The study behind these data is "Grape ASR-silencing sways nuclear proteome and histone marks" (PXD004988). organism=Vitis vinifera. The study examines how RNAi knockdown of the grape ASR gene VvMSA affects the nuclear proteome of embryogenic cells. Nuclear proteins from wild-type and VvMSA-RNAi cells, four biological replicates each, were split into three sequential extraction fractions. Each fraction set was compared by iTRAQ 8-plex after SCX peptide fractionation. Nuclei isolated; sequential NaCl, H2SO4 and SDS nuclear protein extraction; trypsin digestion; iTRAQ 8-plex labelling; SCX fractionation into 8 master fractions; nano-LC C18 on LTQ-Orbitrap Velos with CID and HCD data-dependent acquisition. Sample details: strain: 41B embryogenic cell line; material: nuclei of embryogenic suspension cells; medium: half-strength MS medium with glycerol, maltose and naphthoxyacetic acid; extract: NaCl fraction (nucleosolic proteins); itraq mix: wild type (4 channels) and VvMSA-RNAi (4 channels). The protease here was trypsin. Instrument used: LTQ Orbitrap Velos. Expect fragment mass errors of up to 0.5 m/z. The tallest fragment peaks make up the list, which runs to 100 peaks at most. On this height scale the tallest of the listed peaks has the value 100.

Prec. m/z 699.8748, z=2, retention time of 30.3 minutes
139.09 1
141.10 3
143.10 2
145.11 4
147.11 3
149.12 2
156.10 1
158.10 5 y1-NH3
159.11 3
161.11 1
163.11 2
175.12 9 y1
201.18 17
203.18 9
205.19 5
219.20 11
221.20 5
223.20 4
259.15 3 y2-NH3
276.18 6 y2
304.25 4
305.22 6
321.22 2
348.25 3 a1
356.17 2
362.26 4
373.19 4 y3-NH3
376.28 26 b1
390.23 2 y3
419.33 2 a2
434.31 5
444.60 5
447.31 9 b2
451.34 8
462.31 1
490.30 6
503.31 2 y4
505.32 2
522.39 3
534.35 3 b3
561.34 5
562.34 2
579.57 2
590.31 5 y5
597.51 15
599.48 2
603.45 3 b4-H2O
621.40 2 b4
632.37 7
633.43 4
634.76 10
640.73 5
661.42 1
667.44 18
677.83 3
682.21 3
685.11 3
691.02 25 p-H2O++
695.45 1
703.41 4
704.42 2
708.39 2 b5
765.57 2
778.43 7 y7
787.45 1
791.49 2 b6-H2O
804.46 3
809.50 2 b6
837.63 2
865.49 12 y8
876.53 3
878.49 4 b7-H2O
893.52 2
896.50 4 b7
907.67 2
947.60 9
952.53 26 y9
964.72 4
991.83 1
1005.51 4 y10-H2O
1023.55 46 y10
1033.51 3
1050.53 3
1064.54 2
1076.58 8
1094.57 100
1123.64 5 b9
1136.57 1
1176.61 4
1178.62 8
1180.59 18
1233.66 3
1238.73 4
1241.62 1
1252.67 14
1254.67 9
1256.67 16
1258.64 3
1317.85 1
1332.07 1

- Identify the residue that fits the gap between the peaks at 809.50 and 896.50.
  The gap equals 87.00 and corresponds to serine (S), which has a residue mass of 87.03.

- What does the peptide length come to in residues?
  It contains 11 residues.

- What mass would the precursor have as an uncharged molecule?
  It comes to 1397.735 Da, via (m/z − 1.00728) × 2.

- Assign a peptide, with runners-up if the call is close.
  (itraq8)-AASSSTSLNTR
Confidence in the match: 0.99